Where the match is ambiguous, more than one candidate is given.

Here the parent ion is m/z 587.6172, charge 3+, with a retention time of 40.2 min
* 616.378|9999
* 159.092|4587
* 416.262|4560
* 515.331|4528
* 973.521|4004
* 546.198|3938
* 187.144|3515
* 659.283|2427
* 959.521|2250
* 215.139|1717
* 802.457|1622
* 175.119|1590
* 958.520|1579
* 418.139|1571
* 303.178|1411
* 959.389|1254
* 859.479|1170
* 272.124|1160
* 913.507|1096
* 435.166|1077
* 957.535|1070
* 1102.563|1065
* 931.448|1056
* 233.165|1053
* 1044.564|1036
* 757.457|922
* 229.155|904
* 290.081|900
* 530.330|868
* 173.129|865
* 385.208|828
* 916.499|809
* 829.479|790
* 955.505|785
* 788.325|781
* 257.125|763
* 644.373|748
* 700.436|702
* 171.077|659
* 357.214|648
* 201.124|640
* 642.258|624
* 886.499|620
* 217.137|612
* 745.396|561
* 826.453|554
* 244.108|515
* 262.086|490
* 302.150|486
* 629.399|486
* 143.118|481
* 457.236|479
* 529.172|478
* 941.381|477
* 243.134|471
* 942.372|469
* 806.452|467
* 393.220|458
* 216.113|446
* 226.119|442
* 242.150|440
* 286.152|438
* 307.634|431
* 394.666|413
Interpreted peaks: 159.092 (Imm-W); 173.129 (internal-TV-28); 175.119 (y1); 201.124 (internal-TV); 215.139 (internal-LE-28); 216.113 (internal-GW-28); 242.150 (internal-QL); 243.134 (internal-LE); 244.108 (internal-GW); 257.125 (internal-QQ); 262.086 (a2); 286.152 (y2-17); 290.081 (b2); 303.178 (y2); 393.220 (y6-17^2+); 416.262 (y3); 418.139 (b3); 515.331 (y4); 529.172 (b4-17); 546.198 (b4); 616.378 (y5); 642.258 (b5-17); 659.283 (b5); 788.325 (b6); 802.457 (y6); 859.479 (y7); 916.499 (y8); 941.381 (b9-18); 942.372 (b9-17); 955.505 (y9-18); 959.389 (b9); 973.521 (y9); 1102.563 (y10)
Possible sequences:
1. C[Carbamidomethyl]EQQLEGGGWTVIQR - near certain
Formula: C74H117N23O25S; Calculated mass: 1759.8312 Da; Precursor mass error: -0.8 ppm; Intensity explained: 67%; Bonds covered: 13 of 14; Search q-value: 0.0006; Organism: Homo sapiens

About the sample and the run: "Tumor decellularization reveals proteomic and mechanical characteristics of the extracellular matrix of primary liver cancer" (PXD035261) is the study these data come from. The sample under study is from Homo sapiens. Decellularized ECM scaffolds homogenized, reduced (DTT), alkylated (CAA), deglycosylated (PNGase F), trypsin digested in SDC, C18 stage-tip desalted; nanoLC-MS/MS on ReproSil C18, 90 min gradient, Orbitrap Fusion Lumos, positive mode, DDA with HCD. Enzyme used for proteolysis: trypsin. The measurements used Orbitrap Fusion Lumos as the mass spectrometer and HCD for fragmentation.